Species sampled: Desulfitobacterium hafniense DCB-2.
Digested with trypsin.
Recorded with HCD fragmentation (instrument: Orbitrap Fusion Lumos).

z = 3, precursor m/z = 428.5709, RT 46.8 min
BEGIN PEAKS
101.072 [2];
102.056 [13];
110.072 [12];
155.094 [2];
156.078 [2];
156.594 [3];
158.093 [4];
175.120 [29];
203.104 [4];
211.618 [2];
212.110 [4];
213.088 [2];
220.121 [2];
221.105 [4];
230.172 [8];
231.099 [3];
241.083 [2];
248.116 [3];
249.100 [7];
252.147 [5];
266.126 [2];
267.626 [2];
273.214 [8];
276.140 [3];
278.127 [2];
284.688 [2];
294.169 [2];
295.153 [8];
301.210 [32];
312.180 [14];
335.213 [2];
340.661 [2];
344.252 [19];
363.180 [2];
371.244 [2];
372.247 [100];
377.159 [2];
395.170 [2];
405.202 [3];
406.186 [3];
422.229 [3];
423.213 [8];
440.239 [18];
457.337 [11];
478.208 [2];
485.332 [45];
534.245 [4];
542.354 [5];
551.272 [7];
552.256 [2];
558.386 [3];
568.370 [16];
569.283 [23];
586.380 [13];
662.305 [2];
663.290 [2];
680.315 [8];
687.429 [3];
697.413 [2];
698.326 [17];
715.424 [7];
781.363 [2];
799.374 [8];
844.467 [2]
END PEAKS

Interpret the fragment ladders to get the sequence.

Since the precursor at m/z 428.5709 has charge 3+, its neutral mass is 1282.691 Da.

The y series goes from the C-terminus, and its starting value is water plus a proton (19.018):
y1 175.120: +156.102 = R
y2 312.180: +137.060 = H
y3 440.239: +128.059 = Q
y4 569.283: +129.044 = E
y5 698.326: +129.043 = E
y6 799.374: +101.048 = T
The last y ion falls 484.32 short of MH+, which corresponds to a gap that may be R + V, after taking off the terminal +229.16 (this step gives no order)

b series, reading in from the N-terminus, initial value a proton (1.007):
b1 301.210: +300.203 = A with the terminal +229.16
b2 372.247: +71.037 = A
b3 485.332: +113.085 = L/I
b4 586.380: +101.048 = T
b5 715.424: +129.044 = E
b6 844.467: +129.043 = E
From: last b ion; to: whole peptide (MH+ - H2O); difference: 421.22 = an unresolved gap

Record: peptide (+229.16)-AALTEEQHR, matched; mass 1282.683 Da, calculated. The masses do not tell L from I, so that choice is not read from the ladders.

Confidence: 99%
Identified fragments: 101.07: imm(Q), 102.06: imm(E), 110.07: imm(H), 156.59: y2 2+, 158.09: y1-NH3, 175.12: y1, 203.10: internal TE-CO, 212.11: y3-NH3 2+, 213.09: internal TE-H2O, 230.17: intact tag, 231.10: internal TE, 266.13: internal QH, 273.21: a1, 276.14: y4-H2O 2+, 294.17: y2-H2O, 295.15: y2-NH3, 301.21: b1, 312.18: y2, 340.66: y5-H2O 2+, 344.25: a2, 372.25: b2, 377.16: internal EQH-H2O, 395.17: internal EQH, 422.23: y3-H2O, 423.21: y3-NH3, 440.24: y3, 457.34: a3, 485.33: b3, 551.27: y4-H2O, 552.26: y4-NH3, 558.39: a4, 568.37: b4-H2O, 569.28: y4, 586.38: b4, 680.32: y5-H2O, 687.43: a5, 697.41: b5-H2O, 698.33: y5, 715.42: b5, 781.36: y6-H2O, 799.37: y6, 844.47: b6